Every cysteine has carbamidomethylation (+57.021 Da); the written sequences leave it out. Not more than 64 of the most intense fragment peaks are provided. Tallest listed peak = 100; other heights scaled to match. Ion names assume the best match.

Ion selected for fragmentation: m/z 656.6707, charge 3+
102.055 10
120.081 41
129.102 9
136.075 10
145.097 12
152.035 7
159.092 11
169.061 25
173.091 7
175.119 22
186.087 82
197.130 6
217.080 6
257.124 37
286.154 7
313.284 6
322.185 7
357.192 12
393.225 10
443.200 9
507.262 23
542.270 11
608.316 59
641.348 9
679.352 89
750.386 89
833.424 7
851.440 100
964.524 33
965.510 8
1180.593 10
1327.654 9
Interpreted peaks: 175.119 -> y1, 322.185 -> y2, 393.225 -> y3, 507.262 -> y4, 608.316 -> y5, 679.352 -> y6, 750.386 -> y7, 851.440 -> y8, 964.524 -> y9, 1180.593 -> y11, 1327.654 -> y12, 186.087 -> b2, 257.124 -> b3, 443.200 -> b4, 542.270 -> b5, 641.348 -> b6, 833.424 -> y8-H2O, 169.061 -> b2-NH3, 145.097 -> internal TA-CO, 173.091 -> internal TA, 217.080 -> internal SE, 286.154 -> internal WV, 357.192 -> internal AWV, 102.055 -> E immonium, 120.081 -> F immonium, 159.092 -> W immonium
Top candidate: GQAWVVFSEITAATNAFR [99%]
Modifications: none
Elemental formula: C90H134N24O26
Theoretical neutral mass: 1966.9901 Da
Mass error: +0.1 ppm
Explained intensity: 94%
Bonds covered: 15 of 17
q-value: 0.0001

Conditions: For digestion, trypsin was used. Instrument of acquisition: Q Exactive.